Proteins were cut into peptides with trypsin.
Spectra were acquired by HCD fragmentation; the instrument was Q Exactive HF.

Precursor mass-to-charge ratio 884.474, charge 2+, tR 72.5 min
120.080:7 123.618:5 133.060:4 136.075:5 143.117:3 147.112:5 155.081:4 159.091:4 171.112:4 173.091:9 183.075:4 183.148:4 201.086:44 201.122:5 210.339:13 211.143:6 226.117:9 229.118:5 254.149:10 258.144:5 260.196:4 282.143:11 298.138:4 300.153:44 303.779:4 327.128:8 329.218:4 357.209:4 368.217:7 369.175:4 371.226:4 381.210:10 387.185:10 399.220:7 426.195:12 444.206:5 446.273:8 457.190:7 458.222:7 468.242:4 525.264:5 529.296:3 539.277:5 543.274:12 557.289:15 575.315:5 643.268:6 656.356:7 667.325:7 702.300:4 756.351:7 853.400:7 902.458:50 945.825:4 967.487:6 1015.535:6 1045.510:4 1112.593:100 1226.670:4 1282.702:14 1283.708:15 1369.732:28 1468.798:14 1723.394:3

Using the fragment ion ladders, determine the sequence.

Precursor m/z = 884.474, charge = 2+, neutral mass = 1766.933 Da.

y series read C-terminus first; origin at water plus a proton (19.018):
y1 147.112: +128.094 = K
y2 260.196: +113.084 = L/I
y3 446.273: +186.077 = W
y4 575.315: +129.042 = E
y ion 902.458: +327.143 = a gap, not read here
y ion 1015.535: +113.077 = L/I
y ion 1112.593: +97.058 = P
y ion 1282.702: +170.109 = maybe A + V, or G + L/I; order not shown
y ion 1369.732: +87.030 = S
y ion 1468.798: +99.066 = V
Difference between MH+ and the last y ion: 299.14 = a gap, not read here

From the N-terminus, the b series, with one proton (1.007) as its origin:
b2 201.086: +200.079 = maybe A + E; order not shown
b3 300.153: +99.067 = V
b4 399.220: +99.067 = V
b6 543.274: +144.054 = maybe G + S; order not shown
b7 656.356: +113.082 = L/I

Between the cleavages of b 543.274 and y 1282.702, by the precursor mass: 57.03 = G

These steps get as far as [200.079]VVSGLPL[327.143]EWLK, leaving the gaps open. L = Leu or Ile.

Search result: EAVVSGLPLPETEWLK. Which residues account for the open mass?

- EA: calculated 200.080, observed 200.079
- PET: calculated 327.143, observed 327.143
Its calculated mass is 1766.945 Da, and the precursor gives 1766.933.

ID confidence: 99%
Peak annotations:
147.112	y1+
260.196	y2+
446.273	y3+
575.315	y4+
902.458	y7+
1015.535	y8+
1112.593	y9+
1282.702	y11+
1369.732	y12+
1468.798	y13+
201.086	b2+
300.153	b3+
399.220	b4+
543.274	b6+
656.356	b7+
183.075	b2-H2O+
282.143	b3-H2O+
381.210	b4-H2O+
468.242	b5-H2O+
525.264	b6-H2O+
173.091	a2+
371.226	a4+
143.117	internal AV-CO
171.112	internal AV
183.148	internal LP-CO
211.143	internal LP
258.144	internal SGL
357.209	internal AVVS
457.190	internal PETE
643.268	internal PETEW
667.325	internal PLPETE
756.351	internal PETEWL
159.091	Imm-W
1283.708	y11+ isotope